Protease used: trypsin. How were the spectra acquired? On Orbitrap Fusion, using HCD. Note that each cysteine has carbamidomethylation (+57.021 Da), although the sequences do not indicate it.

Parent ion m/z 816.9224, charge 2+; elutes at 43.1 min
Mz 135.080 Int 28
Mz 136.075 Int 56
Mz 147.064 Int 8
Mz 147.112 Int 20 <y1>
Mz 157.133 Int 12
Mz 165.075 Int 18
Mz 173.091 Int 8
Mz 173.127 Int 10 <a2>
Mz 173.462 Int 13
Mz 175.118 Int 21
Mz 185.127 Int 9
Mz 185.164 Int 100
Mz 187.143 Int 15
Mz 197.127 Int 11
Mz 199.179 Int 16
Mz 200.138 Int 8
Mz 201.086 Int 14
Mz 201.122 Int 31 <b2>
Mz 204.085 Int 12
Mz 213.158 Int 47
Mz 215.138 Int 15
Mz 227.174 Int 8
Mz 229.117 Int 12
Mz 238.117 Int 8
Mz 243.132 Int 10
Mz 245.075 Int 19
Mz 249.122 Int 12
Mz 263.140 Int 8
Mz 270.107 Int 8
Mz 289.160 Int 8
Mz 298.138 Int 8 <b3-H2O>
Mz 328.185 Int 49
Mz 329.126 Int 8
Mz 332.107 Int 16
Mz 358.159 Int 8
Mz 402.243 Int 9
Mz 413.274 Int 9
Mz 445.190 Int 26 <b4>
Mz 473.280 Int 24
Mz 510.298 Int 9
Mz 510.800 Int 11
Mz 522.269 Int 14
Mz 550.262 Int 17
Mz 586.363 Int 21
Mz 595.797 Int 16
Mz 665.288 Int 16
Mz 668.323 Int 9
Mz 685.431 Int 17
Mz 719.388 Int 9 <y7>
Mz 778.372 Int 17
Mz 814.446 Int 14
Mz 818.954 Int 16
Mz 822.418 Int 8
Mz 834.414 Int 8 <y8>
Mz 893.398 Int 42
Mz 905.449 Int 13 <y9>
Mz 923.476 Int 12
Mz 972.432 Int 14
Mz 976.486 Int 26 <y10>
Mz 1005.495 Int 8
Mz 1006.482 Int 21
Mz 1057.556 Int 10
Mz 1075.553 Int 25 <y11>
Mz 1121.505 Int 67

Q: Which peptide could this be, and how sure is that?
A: ISDEIVAADSGESIVK (0.99)

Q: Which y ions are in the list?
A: y1, y7, y8, y9, y10 and y11.

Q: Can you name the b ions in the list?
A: b2 and b4.